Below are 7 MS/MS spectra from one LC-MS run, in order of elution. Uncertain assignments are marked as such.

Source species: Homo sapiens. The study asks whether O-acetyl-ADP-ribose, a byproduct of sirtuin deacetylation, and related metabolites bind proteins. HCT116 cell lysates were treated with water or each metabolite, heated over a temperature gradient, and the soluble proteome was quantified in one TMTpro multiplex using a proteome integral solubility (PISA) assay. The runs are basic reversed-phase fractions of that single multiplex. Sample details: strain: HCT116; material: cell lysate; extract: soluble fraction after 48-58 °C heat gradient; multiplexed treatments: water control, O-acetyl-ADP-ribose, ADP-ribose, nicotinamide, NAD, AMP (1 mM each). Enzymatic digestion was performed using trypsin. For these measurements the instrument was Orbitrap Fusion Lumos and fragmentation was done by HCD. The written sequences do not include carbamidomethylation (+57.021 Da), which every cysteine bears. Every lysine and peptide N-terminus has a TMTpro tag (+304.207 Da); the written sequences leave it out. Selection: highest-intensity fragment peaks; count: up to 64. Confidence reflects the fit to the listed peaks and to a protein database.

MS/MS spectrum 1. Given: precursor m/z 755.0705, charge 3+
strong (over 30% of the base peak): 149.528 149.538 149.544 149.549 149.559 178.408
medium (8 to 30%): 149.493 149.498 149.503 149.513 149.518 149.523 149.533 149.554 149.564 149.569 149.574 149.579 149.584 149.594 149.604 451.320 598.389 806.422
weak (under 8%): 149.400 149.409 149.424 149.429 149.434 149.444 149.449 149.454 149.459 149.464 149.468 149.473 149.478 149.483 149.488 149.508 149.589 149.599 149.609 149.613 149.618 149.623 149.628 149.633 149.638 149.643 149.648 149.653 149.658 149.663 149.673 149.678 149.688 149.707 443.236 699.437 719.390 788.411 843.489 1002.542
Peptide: ESPTSPVTSETGSTFK
Assignment confidence: 90%
Not ruled out: none found
Labelled peaks:
451.320 y_1
598.389 y_2
699.437 y_3
719.390 b_4
788.411 b_5-H2O
806.422 b_5
843.489 y_5
1002.542 b_7

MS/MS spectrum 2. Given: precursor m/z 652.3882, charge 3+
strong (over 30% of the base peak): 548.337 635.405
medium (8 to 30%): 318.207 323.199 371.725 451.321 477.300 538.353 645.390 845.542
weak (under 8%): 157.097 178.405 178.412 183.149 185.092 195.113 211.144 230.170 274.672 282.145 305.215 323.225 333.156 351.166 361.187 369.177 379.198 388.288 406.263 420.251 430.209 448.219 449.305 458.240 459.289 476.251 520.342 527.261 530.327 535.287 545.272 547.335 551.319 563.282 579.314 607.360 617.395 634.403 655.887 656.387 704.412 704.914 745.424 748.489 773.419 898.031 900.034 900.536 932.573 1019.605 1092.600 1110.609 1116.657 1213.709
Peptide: TAAPPPPSSPLPSK
Assignment confidence: 99%
Not ruled out: none found
Labelled peaks:
157.097 PS-CO internal
183.149 PL-CO internal
185.092 PS internal
195.113 PP internal
211.144 PL internal
282.145 PPS internal
305.215 tag ion
318.207 y_3++
369.177 PPSS internal
379.198 PPPS internal
406.263 b_1
449.305 a_2
451.321 y_1
459.289 b_2-H2O
476.251 PPPPS internal
477.300 b_2
520.342 a_3
530.327 b_3-H2O
538.353 y_2
548.337 b_3
563.282 PPPPSS internal
579.314 PPSSPL internal
607.360 y_9++
617.395 y_3-H2O
635.405 y_3
645.390 b_4
655.887 y_10++
656.387 y_10++ iso1
704.412 y_11++
704.914 y_11++ iso1
748.489 y_4
845.542 y_5
932.573 y_6
1019.605 y_7
1092.600 b_9-H2O
1110.609 b_9
1116.657 y_8
1213.709 y_9

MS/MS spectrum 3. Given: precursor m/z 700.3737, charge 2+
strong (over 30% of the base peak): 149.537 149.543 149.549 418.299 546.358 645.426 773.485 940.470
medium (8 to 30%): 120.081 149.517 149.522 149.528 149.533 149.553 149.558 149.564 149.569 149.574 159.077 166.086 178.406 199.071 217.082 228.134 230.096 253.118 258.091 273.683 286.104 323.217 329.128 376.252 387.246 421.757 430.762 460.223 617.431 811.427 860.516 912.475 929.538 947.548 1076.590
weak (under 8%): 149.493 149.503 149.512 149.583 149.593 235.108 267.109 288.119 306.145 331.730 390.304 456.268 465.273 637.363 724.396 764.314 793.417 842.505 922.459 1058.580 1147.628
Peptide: IQVQSSEASF
Assignment confidence: 99%
Not ruled out: none found
Labelled peaks:
120.081 imm. F
159.077 AS internal
166.086 y_1
199.071 SE-H2O internal
217.082 SE internal
228.134 QV internal
235.108 y_2-H2O
253.118 y_2
288.119 SEA internal
306.145 y_3-H2O
390.304 a_1
418.299 b_1
546.358 b_2
617.431 a_3
645.426 b_3
773.485 b_4
842.505 b_5-H2O
860.516 b_5
929.538 b_6-H2O
947.548 b_6
1058.580 b_7-H2O
1076.590 b_7
1147.628 b_8

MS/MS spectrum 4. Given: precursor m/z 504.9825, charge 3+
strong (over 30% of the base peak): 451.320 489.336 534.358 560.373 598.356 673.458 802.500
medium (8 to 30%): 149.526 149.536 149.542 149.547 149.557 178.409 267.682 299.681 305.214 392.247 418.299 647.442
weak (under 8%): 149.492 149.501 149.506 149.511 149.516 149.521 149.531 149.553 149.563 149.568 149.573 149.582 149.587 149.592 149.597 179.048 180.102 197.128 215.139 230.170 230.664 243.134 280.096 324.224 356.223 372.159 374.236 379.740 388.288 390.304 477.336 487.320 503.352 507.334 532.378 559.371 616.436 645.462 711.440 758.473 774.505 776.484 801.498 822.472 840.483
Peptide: LAAIEIM(ox)K
Assignment confidence: 98%
Not ruled out: none found
Labelled peaks:
215.139 IE-CO internal
243.134 IE internal
267.682 y_2-CH4SO++
299.681 y_2++
305.214 tag ion
324.224 y_3-CH4SO++
356.223 y_3++
390.304 a_1
418.299 b_1
451.320 y_1
489.336 b_2
532.378 a_3
534.358 y_2-CH4SO
560.373 b_3
598.356 y_2
645.462 a_4
647.442 y_3-CH4SO
673.458 b_4
711.440 y_3
774.505 a_5
776.484 y_4-CH4SO
802.500 b_5
822.472 y_4-H2O
840.483 y_4

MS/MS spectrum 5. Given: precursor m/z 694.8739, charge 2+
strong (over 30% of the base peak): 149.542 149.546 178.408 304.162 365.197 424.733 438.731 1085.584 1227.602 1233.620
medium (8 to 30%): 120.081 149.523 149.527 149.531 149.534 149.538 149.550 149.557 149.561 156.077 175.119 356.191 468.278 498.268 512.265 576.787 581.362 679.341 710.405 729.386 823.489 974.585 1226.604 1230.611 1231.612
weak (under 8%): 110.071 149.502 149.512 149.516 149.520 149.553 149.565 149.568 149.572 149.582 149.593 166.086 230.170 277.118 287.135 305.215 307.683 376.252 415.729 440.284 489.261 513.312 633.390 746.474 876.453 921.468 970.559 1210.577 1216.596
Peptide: YLEIFDER
Assignment confidence: 99%
Not ruled out: none found
Labelled peaks:
120.081 imm. F
175.119 y_1
287.135 y_2-NH3
304.162 y_2
305.215 tag ion
440.284 a_1
468.278 b_1
581.362 b_2
679.341 y_5
710.405 b_3
823.489 b_4
921.468 y_7
970.559 b_5
1085.584 b_6

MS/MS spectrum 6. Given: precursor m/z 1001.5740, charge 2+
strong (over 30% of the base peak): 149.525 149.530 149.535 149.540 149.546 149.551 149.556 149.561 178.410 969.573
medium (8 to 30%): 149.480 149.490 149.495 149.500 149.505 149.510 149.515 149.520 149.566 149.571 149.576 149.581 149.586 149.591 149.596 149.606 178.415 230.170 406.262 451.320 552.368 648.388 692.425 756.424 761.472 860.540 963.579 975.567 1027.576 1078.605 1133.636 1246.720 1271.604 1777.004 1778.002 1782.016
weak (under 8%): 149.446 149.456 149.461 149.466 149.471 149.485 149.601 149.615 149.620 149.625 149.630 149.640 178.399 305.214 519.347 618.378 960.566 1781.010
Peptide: TLT(fo)IVDTGIGM(ox)TK
Assignment confidence: 20%
Not ruled out: TLT(fo)LVDTGIGM(ox)TK (20%)
I/L variants: identical fragment masses.
Labelled peaks for the first candidate:
305.214 tag ion
406.262 b_1
451.320 y_1
519.347 b_2
552.368 y_2
648.388 b_3
692.425 y_4-CH4SO
756.424 y_4
761.472 b_4
860.540 b_5
963.579 y_7-CH4SO
969.573 parent-CH4SO++
975.567 b_6
1027.576 y_7
1078.605 y_8-CH4SO
1133.636 b_8
1246.720 b_9

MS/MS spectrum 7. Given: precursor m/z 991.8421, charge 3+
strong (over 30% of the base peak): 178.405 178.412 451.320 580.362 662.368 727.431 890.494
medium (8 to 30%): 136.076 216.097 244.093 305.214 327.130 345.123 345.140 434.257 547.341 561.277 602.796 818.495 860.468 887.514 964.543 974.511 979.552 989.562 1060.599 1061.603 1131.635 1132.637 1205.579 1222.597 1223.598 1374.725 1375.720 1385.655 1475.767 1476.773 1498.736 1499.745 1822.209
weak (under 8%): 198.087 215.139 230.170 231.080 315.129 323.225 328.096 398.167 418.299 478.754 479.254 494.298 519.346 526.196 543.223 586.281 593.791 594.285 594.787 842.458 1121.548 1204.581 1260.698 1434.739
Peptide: ELDPTNM(ox)TYITN(deam)QAAVYFEK
Assignment confidence: 60%
Not ruled out: ELDPTNM(ox)TYITNQ(deam)AAVYFEK (35%)
The fragments leave the site open.
Labelled peaks for the first candidate:
136.076 imm. Y
198.087 TN-H2O internal
215.139 IT internal
216.097 TN internal
244.093 N(deam)Q internal
305.214 tag ion
315.129 N(deam)QA internal
327.130 TN(deam)Q-H2O internal
345.140 TN(deam)Q internal
434.257 b_1
451.320 y_1
519.346 a_2
526.196 NM(ox)TY internal
547.341 b_2
580.362 y_2
662.368 b_3
727.431 y_3
842.458 b_5-H2O
860.468 b_5
890.494 y_4
974.511 b_6
989.562 y_5
1060.599 y_6
1061.603 y_6 iso1
1121.548 b_7
1131.635 y_7
1132.637 y_7 iso1
1204.581 b_8-H2O
1205.579 b_8-H2O iso1
1222.597 b_8
1223.598 b_8 iso1
1374.725 y_9
1375.720 y_9 iso1
1385.655 b_9
1434.739 b_10-CH4SO
1475.767 y_10
1498.736 b_10
1499.745 b_10 iso1